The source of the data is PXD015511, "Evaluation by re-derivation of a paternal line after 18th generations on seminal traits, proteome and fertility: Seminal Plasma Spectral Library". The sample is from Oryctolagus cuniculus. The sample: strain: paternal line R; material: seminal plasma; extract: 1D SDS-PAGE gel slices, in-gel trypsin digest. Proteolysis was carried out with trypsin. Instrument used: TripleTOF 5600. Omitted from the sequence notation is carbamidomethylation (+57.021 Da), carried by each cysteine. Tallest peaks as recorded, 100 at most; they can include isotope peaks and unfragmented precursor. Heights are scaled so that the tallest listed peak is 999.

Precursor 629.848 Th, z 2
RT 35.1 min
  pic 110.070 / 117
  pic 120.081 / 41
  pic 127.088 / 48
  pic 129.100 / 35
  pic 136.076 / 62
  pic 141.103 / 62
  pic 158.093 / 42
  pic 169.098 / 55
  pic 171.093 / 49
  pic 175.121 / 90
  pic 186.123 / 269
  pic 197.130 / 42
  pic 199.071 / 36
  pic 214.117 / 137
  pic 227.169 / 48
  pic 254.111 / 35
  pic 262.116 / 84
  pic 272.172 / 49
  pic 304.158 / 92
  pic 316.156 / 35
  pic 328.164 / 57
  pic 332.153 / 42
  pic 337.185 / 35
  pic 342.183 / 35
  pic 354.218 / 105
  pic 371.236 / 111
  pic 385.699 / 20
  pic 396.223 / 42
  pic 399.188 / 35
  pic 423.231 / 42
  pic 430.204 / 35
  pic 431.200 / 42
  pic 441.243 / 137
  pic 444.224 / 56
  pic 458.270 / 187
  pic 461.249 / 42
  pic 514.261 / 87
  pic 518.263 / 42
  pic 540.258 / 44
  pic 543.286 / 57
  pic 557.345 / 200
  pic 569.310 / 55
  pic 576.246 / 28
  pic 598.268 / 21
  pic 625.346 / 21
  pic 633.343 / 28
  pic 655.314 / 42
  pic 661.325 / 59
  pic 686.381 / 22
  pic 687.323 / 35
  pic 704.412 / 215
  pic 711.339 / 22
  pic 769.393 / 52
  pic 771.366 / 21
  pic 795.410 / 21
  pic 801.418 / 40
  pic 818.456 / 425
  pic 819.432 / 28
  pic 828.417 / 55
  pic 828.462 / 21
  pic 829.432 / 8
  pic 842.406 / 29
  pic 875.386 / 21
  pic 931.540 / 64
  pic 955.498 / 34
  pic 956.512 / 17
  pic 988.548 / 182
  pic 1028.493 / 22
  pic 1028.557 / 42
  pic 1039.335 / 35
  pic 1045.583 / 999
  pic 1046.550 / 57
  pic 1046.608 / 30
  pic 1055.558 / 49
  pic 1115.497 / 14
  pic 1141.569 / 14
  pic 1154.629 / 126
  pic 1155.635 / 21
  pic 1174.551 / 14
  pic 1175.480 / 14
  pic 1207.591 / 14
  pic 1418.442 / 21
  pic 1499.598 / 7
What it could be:
1. NVGGINFVSPVR - 0.99
Modified residues: none
Chemical formula: C56H91N17O16
Cleavages seen: 9 of 11
Observed mass: 1257.681 Da
Residues whose order the peaks leave open: N1-V2, P10-V11
Assignments: 120.081 -> Imm-F; 158.093 -> y1-NH3; 175.121 -> y1; 186.123 -> a2; 197.130 -> int. PV; 214.117 -> b2; 254.111 -> b3-NH3; 328.164 -> b4; 354.218 -> y3-NH3; 371.236 -> y3; 423.231 -> b5-H2O; 441.243 -> b5; 458.270 -> y4; 557.345 -> y5; 704.412 -> y6; 801.418 -> b8; 818.456 -> y7; 931.540 -> y8; 988.548 -> y9; 1028.557 -> y10-NH3; 1045.583 -> y10